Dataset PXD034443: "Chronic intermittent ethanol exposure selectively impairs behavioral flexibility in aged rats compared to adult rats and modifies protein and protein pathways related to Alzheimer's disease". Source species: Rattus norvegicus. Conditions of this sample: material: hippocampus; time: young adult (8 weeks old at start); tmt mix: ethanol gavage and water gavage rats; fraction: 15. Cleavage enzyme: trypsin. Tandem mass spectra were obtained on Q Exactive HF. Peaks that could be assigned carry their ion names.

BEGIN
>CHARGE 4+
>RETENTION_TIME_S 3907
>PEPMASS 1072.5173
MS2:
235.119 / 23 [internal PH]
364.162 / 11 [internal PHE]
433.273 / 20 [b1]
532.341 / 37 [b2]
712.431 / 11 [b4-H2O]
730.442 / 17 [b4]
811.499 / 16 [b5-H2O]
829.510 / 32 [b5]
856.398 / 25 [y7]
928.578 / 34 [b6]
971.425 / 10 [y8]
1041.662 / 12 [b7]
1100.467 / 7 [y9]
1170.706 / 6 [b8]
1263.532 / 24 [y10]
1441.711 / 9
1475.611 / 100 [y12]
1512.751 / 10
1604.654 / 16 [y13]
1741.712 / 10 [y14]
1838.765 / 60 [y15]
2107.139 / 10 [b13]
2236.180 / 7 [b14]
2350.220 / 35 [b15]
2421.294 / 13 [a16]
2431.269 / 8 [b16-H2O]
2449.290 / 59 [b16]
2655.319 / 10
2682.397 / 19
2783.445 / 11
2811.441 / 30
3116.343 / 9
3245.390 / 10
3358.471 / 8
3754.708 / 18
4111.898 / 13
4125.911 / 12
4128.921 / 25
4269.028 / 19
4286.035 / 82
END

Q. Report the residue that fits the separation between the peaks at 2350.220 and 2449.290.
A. The interval measures 99.070 and matches valine (V), residue mass 99.068.

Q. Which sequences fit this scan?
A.
  [+304.2071]-QVPTVVIEC[+57.0215]DDNK[+304.2071]ENVPHEPDYEDSSC[+57.0215]LYAR (confidence 99%)

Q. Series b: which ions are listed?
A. b1, b2, b4, b5, b6, b7, b8, b13, b14, b15 and b16.

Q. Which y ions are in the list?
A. y7, y8, y9, y10, y12, y13, y14 and y15.

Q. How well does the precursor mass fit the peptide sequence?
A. Against the calculated m/z of 1072.5171, the error is +0.2 ppm.

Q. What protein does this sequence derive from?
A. Phosphatase and actin regulator 1 (Phactr1, P62024), residues 364 to 394.